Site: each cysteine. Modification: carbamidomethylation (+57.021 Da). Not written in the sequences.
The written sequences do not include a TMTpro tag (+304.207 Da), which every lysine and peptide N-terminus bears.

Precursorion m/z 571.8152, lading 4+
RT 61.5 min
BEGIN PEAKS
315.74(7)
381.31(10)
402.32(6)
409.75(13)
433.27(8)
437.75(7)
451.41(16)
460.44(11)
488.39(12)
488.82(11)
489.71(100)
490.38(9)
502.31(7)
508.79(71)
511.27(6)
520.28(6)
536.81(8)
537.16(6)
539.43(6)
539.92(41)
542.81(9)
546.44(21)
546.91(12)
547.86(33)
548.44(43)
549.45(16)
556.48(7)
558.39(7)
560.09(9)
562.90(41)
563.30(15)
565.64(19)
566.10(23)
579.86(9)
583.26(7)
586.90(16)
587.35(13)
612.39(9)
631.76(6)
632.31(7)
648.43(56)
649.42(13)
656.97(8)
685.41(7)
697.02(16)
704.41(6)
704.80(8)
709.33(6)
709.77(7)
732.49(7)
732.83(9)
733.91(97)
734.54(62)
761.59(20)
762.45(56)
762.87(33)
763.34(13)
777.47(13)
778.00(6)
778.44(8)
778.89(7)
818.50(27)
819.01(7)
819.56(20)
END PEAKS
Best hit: AGSQLGPGYQHHAQPK
Probability correct: 99%
Explained intensity: 47%; Bond coverage: 9 of 15; From protein: Kinesin-like protein KIF23 (KIF23, Q02241)
Explained peaks:
BEGIN PEAKS
315.74(7) n/a
381.31(10) n/a
402.32(6) n/a
409.75(13) n/a
433.27(8) b2
437.75(7) n/a
451.41(16) y1
460.44(11) n/a
488.39(12) n/a
488.82(11) n/a
489.71(100) y10(3+)
490.38(9) n/a
502.31(7) b3-H2O
508.79(71) y11(3+)
511.27(6) n/a
520.28(6) b3
536.81(8) n/a
537.16(6) n/a
539.43(6) n/a
539.92(41) n/a
542.81(9) n/a
546.44(21) n/a
546.91(12) n/a
547.86(33) n/a
548.44(43) y2
549.45(16) y2 13C
556.48(7) n/a
558.39(7) n/a
560.09(9) n/a
562.90(41) n/a
563.30(15) n/a
565.64(19) n/a
566.10(23) n/a
579.86(9) n/a
583.26(7) n/a
586.90(16) n/a
587.35(13) n/a
612.39(9) n/a
631.76(6) n/a
632.31(7) n/a
648.43(56) b4
649.42(13) b4 13C
656.97(8) y8(2+)
685.41(7) y9(2+)
697.02(16) n/a
704.41(6) n/a
704.80(8) n/a
709.33(6) n/a
709.77(7) n/a
732.49(7) n/a
732.83(9) n/a
733.91(97) y10(2+)
734.54(62) n/a
761.59(20) b5
762.45(56) y11(2+)
762.87(33) n/a
763.34(13) n/a
777.47(13) n/a
778.00(6) n/a
778.44(8) n/a
778.89(7) n/a
818.50(27) b6
819.01(7) y12(2+)
819.56(20) n/a
END PEAKS

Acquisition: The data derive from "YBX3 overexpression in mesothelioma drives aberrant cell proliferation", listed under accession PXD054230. The sample originates from Homo sapiens. Protease for the digest: trypsin. How were the spectra acquired? On Orbitrap Fusion Lumos, using CID. Fragment m/z values are accurate only to about 0.5.